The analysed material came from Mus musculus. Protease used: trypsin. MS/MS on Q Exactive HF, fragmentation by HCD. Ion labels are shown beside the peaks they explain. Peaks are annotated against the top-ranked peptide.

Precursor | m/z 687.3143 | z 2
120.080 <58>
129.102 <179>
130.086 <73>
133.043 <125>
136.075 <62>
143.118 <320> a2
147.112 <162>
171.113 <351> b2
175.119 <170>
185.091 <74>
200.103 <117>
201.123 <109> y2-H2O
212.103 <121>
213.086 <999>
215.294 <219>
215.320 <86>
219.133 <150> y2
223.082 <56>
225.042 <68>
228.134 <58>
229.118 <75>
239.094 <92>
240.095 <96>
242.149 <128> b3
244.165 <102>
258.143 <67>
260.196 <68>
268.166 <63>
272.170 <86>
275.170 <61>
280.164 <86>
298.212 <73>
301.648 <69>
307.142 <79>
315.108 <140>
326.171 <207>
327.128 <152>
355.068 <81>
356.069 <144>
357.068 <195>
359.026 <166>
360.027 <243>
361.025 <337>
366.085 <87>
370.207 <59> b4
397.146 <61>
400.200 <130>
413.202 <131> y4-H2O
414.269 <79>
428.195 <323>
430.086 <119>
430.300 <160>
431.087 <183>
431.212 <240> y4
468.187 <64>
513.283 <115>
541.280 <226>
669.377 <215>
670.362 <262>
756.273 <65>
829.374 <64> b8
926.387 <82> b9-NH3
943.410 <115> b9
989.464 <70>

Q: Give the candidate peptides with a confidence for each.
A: AVAQDNTENPDLS
Reliability: 0.99